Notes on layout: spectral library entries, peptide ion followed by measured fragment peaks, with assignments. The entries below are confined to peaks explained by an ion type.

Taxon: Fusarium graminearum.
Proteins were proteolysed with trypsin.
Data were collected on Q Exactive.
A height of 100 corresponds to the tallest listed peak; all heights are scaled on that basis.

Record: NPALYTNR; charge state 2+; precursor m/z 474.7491
	70.066(95) Imm-P
	74.061(5) Imm-T
	86.097(53) Imm-L/I
	87.056(8) a1
	136.076(13) Imm-Y
	141.103(13) internal-PA-CO
	158.093(5) y1-NH3
	169.098(31) internal-PA
	175.120(24) y1
	184.109(15) a2
	195.077(26) b2-NH3
	212.104(49) b2
	265.131(12) b3-H2O
	266.113(32) b3-NH3
	272.136(8) y2-NH3
	282.183(8) internal-PAL
	283.141(22) b3
	289.163(8) y2
	373.185(8) y3-NH3
	379.201(7) b4-NH3
	390.211(67) y3
	396.226(5) b4
	417.728(24) y7++
	465.740(8) precursor-H2O++
	535.268(6) y4-H2O
	536.247(4) y4-NH3
	553.274(99) y4
	666.360(100) y5
	737.397(52) y6
ID confidence: 0.99

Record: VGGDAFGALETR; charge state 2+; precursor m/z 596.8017
	86.097(23) Imm-L/I
	87.056(3) internal-GG-CO
	115.051(3) internal-GG
	120.081(23) Imm-F
	129.102(9) a2
	157.098(22) b2
	158.092(4) y1-NH3
	175.120(17) y1
	191.119(9) internal-AF-CO
	214.119(9) b3
	219.114(4) internal-AF
	230.078(19) internal-GGD
	242.150(3) internal-GAL
	244.094(6) internal-GDA
	259.142(6) y2-NH3
	276.137(3) internal-AFG
	276.167(26) y2
	301.115(26) internal-GGDA
	311.135(4) b4-H2O
	329.147(15) b4
	372.188(7) a5
	400.185(3) b5
	405.211(7) y3
	518.295(15) y4
	646.354(100) y6
	793.422(71) y7
	864.462(36) y8
	979.496(9) y9
	1036.503(15) y10
	1076.501(3) y11-NH3
	1093.532(38) y11
ID confidence: 0.99